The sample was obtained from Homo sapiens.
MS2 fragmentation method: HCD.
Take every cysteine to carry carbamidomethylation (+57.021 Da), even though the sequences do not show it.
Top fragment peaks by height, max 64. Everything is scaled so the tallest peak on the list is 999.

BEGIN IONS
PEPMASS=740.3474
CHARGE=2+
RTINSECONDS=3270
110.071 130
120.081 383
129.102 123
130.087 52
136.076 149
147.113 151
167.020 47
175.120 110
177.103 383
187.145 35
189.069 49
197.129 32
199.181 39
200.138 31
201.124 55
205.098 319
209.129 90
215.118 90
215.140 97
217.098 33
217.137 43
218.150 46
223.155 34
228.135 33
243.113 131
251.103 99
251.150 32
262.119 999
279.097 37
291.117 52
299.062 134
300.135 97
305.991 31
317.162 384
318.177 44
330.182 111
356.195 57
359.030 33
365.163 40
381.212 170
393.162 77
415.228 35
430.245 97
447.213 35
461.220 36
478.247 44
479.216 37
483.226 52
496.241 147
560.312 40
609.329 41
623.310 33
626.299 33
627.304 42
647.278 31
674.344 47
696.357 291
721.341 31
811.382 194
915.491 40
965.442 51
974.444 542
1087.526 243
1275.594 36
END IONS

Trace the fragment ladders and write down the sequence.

The precursor appears at m/z 740.3474 with charge 2+; its neutral mass is 1478.680 Da.

y ladder (C-terminus first), start = water + proton (19.018):
y1 147.113: +128.095 = K
y2 218.150: +71.037 = A
y3 381.212: +163.062 = Y
y4 496.241: +115.029 = D
y5 609.329: +113.088 = L/I
y6 696.357: +87.028 = S
y7 811.382: +115.025 = D
y8 974.444: +163.062 = Y
y9 1087.526: +113.082 = L/I
y11 1275.594: +188.068 = a gap that fits G + M, or S + T (order open)
Going from the last y ion to the whole peptide (MH+): 204.09 = a gap that fits F + G (order open)

b ladder (N-terminus first), start = proton (1.007):
b2 205.098: +204.091 = a gap that fits F + G (order open)
b3 262.119: +57.021 = G
b4 393.162: +131.043 = M

The steps fix [gap 204.091]GMLYDSLDYAK, where a mass stands for residues that they leave open. L is written for L/I.

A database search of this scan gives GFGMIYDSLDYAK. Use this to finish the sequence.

GF accounts for the 204.091 gap (calc. 204.090).
Its calculated mass is 1478.675 Da, and the precursor gives 1478.680.

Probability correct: 99%
Assigned peaks: 120.081: immonium F, 129.102: y1-H2O, 130.087: y1-NH3, 136.076: immonium Y, 147.113: y1, 177.103: a2, 189.069: GM internal, 200.138: y2-H2O, 201.124: y2-NH3, 205.098: b2, 218.150: y2, 251.103: YD-CO internal, 262.119: b3, 279.097: YD internal, 365.163: a4, 381.212: y3, 393.162: b4, 479.216: y4-NH3, 496.241: y4, 609.329: y5, 696.357: y6, 811.382: y7, 974.444: y8, 1087.526: y9, 1275.594: y11